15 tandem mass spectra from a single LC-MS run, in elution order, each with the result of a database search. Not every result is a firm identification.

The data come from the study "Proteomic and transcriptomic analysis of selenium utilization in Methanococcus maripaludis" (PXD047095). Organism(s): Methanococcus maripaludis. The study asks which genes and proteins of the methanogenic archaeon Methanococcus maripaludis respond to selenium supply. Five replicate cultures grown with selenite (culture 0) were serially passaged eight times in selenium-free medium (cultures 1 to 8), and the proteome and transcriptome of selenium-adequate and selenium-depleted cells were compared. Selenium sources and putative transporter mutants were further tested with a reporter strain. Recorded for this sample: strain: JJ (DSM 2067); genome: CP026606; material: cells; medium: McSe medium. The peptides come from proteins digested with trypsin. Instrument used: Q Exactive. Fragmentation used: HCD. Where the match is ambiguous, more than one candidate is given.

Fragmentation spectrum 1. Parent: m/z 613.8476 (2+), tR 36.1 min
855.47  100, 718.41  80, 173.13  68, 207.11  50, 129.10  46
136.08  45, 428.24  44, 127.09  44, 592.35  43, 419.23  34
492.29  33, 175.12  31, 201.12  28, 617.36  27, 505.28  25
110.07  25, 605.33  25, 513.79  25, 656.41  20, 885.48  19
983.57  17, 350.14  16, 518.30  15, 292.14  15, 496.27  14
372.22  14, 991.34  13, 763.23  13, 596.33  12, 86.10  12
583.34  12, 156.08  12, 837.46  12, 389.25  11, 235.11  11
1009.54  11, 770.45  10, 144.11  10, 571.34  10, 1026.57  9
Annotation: imm(L/I) = 86.10; imm(H) = 110.07; a2 = 173.13; y1 = 175.12; b2 = 201.12; b3 = 372.22; y3 = 389.25; y7-H2O++ = 419.23; y7++ = 428.24; y8-NH3++ = 505.28; y8++ = 513.79; y4 = 518.30; p-NH3++ = 605.33; y5 = 617.36; y6 = 718.41; y7-H2O = 837.46; y7 = 855.47; y8-NH3 = 1009.54; y8 = 1026.57
Candidate sequences:
* TVK[+43.0058]HTVETLR | 0.90

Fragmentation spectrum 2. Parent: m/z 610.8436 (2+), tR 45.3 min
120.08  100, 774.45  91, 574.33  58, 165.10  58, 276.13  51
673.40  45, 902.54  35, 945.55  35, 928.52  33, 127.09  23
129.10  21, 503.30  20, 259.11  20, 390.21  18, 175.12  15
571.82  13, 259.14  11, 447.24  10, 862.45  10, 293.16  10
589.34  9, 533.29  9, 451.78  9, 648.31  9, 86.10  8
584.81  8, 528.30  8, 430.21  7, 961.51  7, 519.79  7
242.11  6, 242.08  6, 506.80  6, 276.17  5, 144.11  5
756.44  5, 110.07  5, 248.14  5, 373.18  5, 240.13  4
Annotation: imm(L/I) = 86.10; imm(F) = 120.08; y1 = 175.12; a2 = 248.14; b2-NH3 = 259.11; y2-NH3 = 259.14; b2 = 276.13; y2 = 276.17; y3-NH3 = 373.18; y3 = 390.21; b3-NH3 = 430.21; b3 = 447.24; y4 = 503.30; y9-H2O++ = 528.30; y5 = 574.33; y6 = 673.40; y7-H2O = 756.44; y7 = 774.45; y8-NH3 = 928.52; y8 = 945.55
Candidate sequences:
* FQK[+43.0058]TVAINTR | 0.90

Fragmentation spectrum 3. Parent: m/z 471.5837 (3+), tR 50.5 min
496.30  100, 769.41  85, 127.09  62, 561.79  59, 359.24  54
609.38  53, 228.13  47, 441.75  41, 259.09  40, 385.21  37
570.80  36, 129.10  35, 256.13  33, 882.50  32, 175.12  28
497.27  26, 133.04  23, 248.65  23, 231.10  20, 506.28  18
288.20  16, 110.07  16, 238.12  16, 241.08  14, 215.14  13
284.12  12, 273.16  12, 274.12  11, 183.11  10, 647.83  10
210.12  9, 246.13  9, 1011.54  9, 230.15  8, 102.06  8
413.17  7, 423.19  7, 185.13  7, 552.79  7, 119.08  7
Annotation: imm(E) = 102.06; imm(H) = 110.07; imm(C(cam)) = 133.04; y1 = 175.12; internal AL = 185.13; internal EE-CO = 231.10; internal EE-H2O = 241.08; internal IC[+57.0215]-CO = 246.13; y4++ = 248.65; b2-NH3 = 256.13; internal EE = 259.09; b2 = 273.16; internal IC[+57.0215] = 274.12; y2 = 288.20; y3 = 359.24; y6++ = 385.21; y7++ = 441.75; y4 = 496.30; y8-H2O++ = 497.27; y8++ = 506.28; y9-H2O++ = 561.79; y9++ = 570.80; y5 = 609.38; y10-NH3++ = 647.83; y6 = 769.41; y7 = 882.50; y8 = 1011.54
Candidate sequences:
* TK[+43.0058]EEIC[+57.0215]IHALR | 0.90

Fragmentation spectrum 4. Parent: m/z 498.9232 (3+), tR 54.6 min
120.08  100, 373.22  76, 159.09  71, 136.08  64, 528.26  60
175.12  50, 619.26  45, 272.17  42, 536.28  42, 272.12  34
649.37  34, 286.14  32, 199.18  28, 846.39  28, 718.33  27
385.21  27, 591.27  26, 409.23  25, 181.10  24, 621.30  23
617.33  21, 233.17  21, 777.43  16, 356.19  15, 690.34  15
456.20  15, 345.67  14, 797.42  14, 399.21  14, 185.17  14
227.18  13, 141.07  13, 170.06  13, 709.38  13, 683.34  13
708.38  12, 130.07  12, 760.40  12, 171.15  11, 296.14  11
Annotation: imm(F) = 120.08; imm(Y) = 136.08; y1 = 175.12; y3-NH3 = 356.19; y3 = 373.22; b3 = 456.20; y4 = 536.28; a4 = 591.27; b4 = 619.26; y5 = 649.37; a5 = 690.34; b5 = 718.33; y6-NH3 = 760.40; y6 = 777.43; b6 = 846.39
Candidate sequences:
* FH[+57.0215]NYVQLYPTR | 0.40
* [+57.0215]-FHNYVQLYPTR | 0.35

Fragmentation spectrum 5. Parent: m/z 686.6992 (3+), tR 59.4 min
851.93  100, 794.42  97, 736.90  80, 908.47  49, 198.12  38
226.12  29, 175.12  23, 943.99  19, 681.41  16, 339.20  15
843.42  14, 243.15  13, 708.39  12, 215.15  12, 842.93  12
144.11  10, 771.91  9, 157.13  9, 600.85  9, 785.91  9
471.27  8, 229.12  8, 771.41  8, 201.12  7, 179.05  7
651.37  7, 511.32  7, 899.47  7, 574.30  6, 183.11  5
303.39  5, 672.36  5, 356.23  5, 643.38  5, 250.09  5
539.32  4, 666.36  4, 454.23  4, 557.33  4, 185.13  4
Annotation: a1 = 144.11; internal AL-CO = 157.13; y1 = 175.12; internal AL = 185.13; internal LD-CO = 201.12; a2 = 215.15; b2-NH3 = 226.12; internal LD = 229.12; b2 = 243.15; b3-NH3 = 339.20; b3 = 356.23; b4-NH3 = 454.23; y5 = 471.27; y10++ = 557.33; y11++ = 600.85; y12++ = 651.37; y7 = 681.41; y13++ = 708.39; y14++ = 736.90; b14++ = 794.42; y16-NH3++ = 843.42; y16++ = 851.93; y17-H2O++ = 899.47; y17++ = 908.47; y18++ = 943.99
Candidate sequences:
* K[+43.0058]ALDDGNTSYLRPLPGAAR | 0.90

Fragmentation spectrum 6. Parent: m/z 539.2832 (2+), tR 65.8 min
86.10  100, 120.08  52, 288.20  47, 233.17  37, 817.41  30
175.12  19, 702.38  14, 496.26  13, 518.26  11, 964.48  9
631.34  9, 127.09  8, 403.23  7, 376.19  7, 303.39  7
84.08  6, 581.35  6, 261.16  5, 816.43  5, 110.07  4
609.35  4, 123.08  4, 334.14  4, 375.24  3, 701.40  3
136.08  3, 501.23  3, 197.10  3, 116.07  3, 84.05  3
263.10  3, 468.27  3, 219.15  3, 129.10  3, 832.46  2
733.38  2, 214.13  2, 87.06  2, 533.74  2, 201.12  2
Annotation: imm(L/I) = 86.10; imm(F) = 120.08; y1 = 175.12; a2 = 233.17; b2 = 261.16; internal FD = 263.10; y2 = 288.20; internal FDA = 334.14; b3 = 376.19; y3 = 403.23; y4-NH3 = 501.23; y4 = 518.26; y5 = 631.34; y6 = 702.38; y7 = 817.41; y8 = 964.48
Candidate sequences:
* IFDALN[+0.9840]DIR | 0.99

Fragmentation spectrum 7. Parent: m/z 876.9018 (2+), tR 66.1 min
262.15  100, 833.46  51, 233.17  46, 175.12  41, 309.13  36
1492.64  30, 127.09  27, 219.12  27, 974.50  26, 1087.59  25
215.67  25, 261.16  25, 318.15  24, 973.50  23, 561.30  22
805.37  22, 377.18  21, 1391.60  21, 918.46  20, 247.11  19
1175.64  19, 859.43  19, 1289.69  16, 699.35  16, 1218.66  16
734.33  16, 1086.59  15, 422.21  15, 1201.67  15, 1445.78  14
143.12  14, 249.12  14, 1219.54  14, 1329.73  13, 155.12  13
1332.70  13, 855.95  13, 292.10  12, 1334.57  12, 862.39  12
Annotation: y1 = 175.12; a2 = 233.17; b2 = 261.16; y2 = 262.15; y3 = 377.18; y6 = 734.33; y7 = 805.37; y8 = 918.46; y10 = 1219.54; y11 = 1334.57; y12 = 1391.60; y13 = 1492.64
Candidate sequences:
* IFTGDDE[+57.0215]LADELDSR | 0.50
* IFTGDD[+57.0215]ELADELDSR | 0.25

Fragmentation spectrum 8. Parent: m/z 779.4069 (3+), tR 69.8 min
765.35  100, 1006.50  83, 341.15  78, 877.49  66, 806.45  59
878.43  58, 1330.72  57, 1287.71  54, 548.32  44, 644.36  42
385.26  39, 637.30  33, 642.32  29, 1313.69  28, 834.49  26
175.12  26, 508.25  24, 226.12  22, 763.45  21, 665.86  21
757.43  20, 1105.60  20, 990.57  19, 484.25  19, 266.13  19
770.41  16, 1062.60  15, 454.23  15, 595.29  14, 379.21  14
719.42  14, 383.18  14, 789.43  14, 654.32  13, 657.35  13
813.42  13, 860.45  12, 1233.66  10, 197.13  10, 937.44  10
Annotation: y1 = 175.12; internal QP = 226.12; b3 = 266.13; internal PGAD = 341.15; b4 = 379.21; b7++ = 383.18; y3 = 385.26; internal PGADL = 454.23; b5 = 508.25; y4 = 548.32; b6 = 637.30; y12-NH3++ = 657.35; y12++ = 665.86; y5 = 719.42; b7 = 765.35; y6-NH3 = 789.43; y6 = 806.45; y7 = 877.49; y8 = 990.57; b9 = 1006.50; y9 = 1105.60; y11 = 1233.66; y12-NH3 = 1313.69; y12 = 1330.72
Candidate sequences:
* AGHLEEQIQPGADLASK[+43.0058]YPLR | 0.90

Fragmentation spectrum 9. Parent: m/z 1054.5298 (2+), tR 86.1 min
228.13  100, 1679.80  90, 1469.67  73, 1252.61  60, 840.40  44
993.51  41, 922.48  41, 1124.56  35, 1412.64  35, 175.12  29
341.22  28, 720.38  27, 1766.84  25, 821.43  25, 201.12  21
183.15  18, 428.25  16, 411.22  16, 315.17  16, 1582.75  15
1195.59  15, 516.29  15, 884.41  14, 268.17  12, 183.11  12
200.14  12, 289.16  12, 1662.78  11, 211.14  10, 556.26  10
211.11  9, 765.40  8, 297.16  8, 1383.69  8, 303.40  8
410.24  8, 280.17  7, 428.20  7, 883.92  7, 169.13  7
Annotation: y1 = 175.12; internal IS-H2O = 183.11; internal PL-CO = 183.15; a2 = 200.14; internal IS = 201.12; b2-NH3 = 211.11; internal PL = 211.14; b2 = 228.13; internal PLG = 268.17; y2 = 289.16; internal NIS-H2O = 297.16; internal NIS = 315.17; b3 = 341.22; b4-H2O = 410.24; b4-NH3 = 411.22; internal PLGC[+57.0215] = 428.20; b4 = 428.25; y4 = 516.29; internal PLGC[+57.0215]GA = 556.26; y6 = 720.38; y7 = 821.43; y16++ = 840.40; y17++ = 883.92; y8 = 922.48; y9 = 993.51; y10 = 1124.56; y11 = 1195.59; y12 = 1252.61; y13 = 1412.64; y14 = 1469.67; y15 = 1582.75; y16-NH3 = 1662.78; y16 = 1679.80; y17 = 1766.84
Candidate sequences:
* INISPLGC[+57.0215]GAMATTGFNLNR picked at isotope +1 | 0.99

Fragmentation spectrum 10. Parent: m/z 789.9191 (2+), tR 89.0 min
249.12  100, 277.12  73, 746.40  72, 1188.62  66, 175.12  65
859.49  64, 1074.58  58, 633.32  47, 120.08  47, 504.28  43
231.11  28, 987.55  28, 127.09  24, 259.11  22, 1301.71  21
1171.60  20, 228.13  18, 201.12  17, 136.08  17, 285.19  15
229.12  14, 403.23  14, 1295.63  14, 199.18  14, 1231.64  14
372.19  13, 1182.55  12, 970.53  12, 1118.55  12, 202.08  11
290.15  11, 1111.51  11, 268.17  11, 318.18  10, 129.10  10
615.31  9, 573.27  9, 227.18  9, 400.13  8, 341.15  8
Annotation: imm(F) = 120.08; y1 = 175.12; internal LL-CO = 199.18; internal LD-CO = 201.12; internal NS = 202.08; internal LL = 227.18; internal IN = 228.13; internal LD = 229.12; a2 = 249.12; b2-H2O = 259.11; b2 = 277.12; y2 = 290.15; b3-H2O = 372.19; y3 = 403.23; y4 = 504.28; b5-H2O = 573.27; y5-H2O = 615.31; y5 = 633.32; y6 = 746.40; y7 = 859.49; y8-NH3 = 970.53; y8 = 987.55; y9 = 1074.58; y10-NH3 = 1171.60; y10 = 1188.62; y11 = 1301.71
Candidate sequences:
* EFINSQLLETLDR picked at isotope +1 | 0.99

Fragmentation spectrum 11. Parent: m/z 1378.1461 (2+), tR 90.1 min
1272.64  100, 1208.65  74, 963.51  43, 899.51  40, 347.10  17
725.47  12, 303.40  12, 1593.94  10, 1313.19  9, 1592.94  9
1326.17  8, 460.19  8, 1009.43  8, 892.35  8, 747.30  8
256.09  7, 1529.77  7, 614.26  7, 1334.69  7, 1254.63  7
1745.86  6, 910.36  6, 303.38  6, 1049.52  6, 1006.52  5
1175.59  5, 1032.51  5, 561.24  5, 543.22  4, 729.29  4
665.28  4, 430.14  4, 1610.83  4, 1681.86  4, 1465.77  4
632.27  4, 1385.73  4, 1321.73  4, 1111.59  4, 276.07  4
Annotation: b2 = 276.07; b3 = 347.10; b4 = 460.19; b5-H2O = 543.22; b5 = 561.24; b6-H2O = 614.26; b6 = 632.27; b7-H2O = 729.29; b7 = 747.30; b8-H2O = 892.35; y8-CH4SO = 899.51; b8 = 910.36; y8 = 963.51; b9 = 1009.43; y10-CH4SO = 1111.59; y10 = 1175.59; y11-CH4SO = 1208.65; y11-H2O = 1254.63; y11 = 1272.64; y12-CH4SO = 1321.73; y12 = 1385.73; y14 = 1529.77; y16-CH4SO = 1681.86; y16 = 1745.86
Candidate sequences:
* DC[+57.0215]ALTADYVDTGSIPPDPIM[+15.9949]FQGVR picked at isotope +1 | 0.99

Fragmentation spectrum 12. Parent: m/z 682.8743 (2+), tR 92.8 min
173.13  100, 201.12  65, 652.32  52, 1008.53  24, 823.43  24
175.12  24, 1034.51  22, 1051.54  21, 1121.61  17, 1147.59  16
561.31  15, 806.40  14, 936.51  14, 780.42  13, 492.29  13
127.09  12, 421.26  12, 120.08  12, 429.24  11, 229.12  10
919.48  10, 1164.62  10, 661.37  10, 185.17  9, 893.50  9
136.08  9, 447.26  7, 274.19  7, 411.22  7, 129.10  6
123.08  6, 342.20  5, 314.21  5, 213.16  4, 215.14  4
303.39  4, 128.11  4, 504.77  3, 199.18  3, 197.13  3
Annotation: imm(F) = 120.08; a2 = 173.13; y1 = 175.12; b2 = 201.12; internal LD = 229.12; y2 = 274.19; b3 = 314.21; internal ILD = 342.20; b4-H2O = 411.22; y3 = 421.26; b4 = 429.24; y4 = 492.29; y5 = 652.32; y6-NH3 = 806.40; y6 = 823.43; y7-NH3 = 919.48; y7 = 936.51; y8-NH3 = 1034.51; y8 = 1051.54; y9-NH3 = 1147.59; y9 = 1164.62
Candidate sequences:
* SILDLK[+43.0058]C[+57.0215]AFVR | 0.90

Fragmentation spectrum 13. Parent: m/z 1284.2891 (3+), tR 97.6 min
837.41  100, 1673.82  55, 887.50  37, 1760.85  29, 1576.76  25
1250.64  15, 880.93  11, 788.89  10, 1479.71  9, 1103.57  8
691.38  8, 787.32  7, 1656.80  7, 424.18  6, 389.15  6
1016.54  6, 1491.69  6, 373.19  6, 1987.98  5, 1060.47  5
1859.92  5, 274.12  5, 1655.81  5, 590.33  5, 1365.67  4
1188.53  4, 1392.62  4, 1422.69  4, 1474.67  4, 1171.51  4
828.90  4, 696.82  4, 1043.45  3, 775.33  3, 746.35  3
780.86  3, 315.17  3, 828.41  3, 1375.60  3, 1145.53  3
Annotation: internal C[+57.0215]L = 274.12; internal GAVS = 315.17; internal VC[+57.0215]I = 373.19; b3 = 389.15; internal PPGGD = 424.18; y5 = 590.33; y6 = 691.38; b12++ = 696.82; b13++ = 746.35; b7 = 775.33; y15++ = 788.89; y16-H2O++ = 828.41; y16-NH3++ = 828.90; y16++ = 837.41; y17++ = 880.93; y8 = 887.50; y9 = 1016.54; b9-NH3 = 1043.45; b9 = 1060.47; y10 = 1103.57; b10-NH3 = 1171.51; b10 = 1188.53; y11 = 1250.64; y12 = 1365.67; b12-NH3 = 1375.60; b12 = 1392.62; y13 = 1422.69; b13-NH3 = 1474.67; y14 = 1479.71; b13 = 1491.69; y15 = 1576.76; y16-H2O = 1655.81; y16-NH3 = 1656.80; y16 = 1673.82; y17 = 1760.85; y18 = 1859.92; y20 = 1987.98
Candidate sequences:
* VEC[+57.0215]LGSENK[+43.0058]QGFVC[+57.0215]IVGAVSPPGGDFSEPVTSNTLR | 0.90

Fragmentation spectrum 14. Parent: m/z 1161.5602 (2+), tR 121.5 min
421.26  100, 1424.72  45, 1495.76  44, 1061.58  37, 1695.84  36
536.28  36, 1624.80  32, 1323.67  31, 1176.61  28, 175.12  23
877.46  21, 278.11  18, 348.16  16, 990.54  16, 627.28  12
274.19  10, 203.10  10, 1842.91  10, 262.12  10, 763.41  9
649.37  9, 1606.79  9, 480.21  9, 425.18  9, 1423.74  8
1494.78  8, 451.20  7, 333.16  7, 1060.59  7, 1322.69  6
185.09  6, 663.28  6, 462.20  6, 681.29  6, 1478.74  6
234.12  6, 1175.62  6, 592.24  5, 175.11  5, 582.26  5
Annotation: a2 = 175.11; y1 = 175.12; b2-H2O = 185.09; b2 = 203.10; internal NF-CO = 234.12; internal NF = 262.12; y2 = 274.19; internal YN = 278.11; internal NFA = 333.16; b3-H2O = 348.16; y3 = 421.26; internal YNF = 425.18; b4-H2O = 462.20; b4 = 480.21; y4 = 536.28; b5 = 627.28; y5 = 649.37; b6-NH3 = 681.29; y6 = 763.41; y7 = 877.46; y8 = 990.54; y9 = 1061.58; y10 = 1176.61; y11 = 1323.67; y12 = 1424.72; y13-NH3 = 1478.74; y13 = 1495.76; y14-H2O = 1606.79; y14 = 1624.80; y15 = 1695.84; y16 = 1842.91
Candidate sequences:
* TTYNFAEATFDALNNLN[+0.9840]FVR | 0.99

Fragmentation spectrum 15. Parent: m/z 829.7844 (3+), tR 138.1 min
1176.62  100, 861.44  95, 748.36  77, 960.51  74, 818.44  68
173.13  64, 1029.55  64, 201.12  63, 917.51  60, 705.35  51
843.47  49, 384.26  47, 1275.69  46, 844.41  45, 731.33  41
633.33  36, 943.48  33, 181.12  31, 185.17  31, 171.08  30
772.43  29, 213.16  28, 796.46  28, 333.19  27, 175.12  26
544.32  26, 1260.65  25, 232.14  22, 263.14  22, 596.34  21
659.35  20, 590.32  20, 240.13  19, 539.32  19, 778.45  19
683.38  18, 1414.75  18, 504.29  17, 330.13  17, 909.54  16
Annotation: a2 = 173.13; y1 = 175.12; internal IV-CO = 185.17; b2 = 201.12; internal IV = 213.16; y2 = 232.14; internal VDD = 330.13; y3 = 333.19; y4 = 504.29; b6-H2O = 539.32; b7-H2O = 596.34; y5 = 633.33; b8-H2O = 683.38; y6-NH3 = 731.33; y6 = 748.36; b9-H2O = 796.46; y7-NH3 = 844.41; y7 = 861.44; b10-H2O = 909.54; y8-NH3 = 943.48; y8 = 960.51; b15 = 1414.75
Candidate sequences:
* SIVGSLGSIIGTVDDIVIDEK[+43.0058]TGR | 0.40